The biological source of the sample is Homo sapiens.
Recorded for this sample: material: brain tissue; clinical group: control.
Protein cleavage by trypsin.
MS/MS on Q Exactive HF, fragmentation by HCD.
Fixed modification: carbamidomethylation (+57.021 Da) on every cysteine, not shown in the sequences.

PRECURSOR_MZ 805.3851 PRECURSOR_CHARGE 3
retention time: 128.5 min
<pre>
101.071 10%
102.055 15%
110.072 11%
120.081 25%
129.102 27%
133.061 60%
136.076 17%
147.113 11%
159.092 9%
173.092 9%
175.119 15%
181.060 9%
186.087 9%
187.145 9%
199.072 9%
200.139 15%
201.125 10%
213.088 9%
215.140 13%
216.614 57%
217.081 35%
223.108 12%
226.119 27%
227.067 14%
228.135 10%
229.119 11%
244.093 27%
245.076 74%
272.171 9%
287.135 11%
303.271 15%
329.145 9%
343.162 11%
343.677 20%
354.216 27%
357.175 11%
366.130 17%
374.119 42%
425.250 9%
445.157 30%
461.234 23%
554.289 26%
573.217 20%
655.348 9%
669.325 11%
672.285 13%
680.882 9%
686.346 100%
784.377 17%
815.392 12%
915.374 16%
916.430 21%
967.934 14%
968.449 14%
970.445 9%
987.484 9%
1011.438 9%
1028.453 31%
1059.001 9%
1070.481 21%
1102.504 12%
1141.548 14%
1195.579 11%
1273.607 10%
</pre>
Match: DEEAQVENLITANATEPQKAEN
Certainty: 0.99
Modifications: none
Molecular formula: C99H160N28O42
Intensity explained: 67%
Bonds covered: 14 of 21
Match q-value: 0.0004
Source protein: FXYD domain-containing ion transport regulator 6 (FXYD6, Q9H0Q3)
Location: 74-95
Taxon: Homo sapiens
Observed mass: 2413.133 Da
Order taken from the database: D1-E2, E7-N8, T11-N13, P17-Q18, K19-E21
Assigned peaks:
y1	133.06
y4	461.23
y6	686.35
y6++	343.68
y7	815.39
y8	916.43
y9	987.48
y12	1273.61
b2	245.08
b3	374.12
b4	445.16
b5	573.22
b6	672.29
b8	915.37
b9	1028.45
b10	1141.55
y2-H2O	244.09
y6-NH3	669.33
y9-NH3	970.45
b2-H2O	227.07
b9-NH3	1011.44
a2	217.08
int. TA	173.09
int. AN	186.09
int. IT-CO	187.15
int. KA	200.14
int. VE-CO	201.13
int. IT	215.14
int. PQ	226.12
int. QV	228.14
int. VE	229.12
int. TAN	287.14
int. EAQ	329.15
int. VEN	343.16
int. PQK	354.22
int. QVE	357.18
int. PQKA	425.25
immonium Q	101.07
immonium E	102.06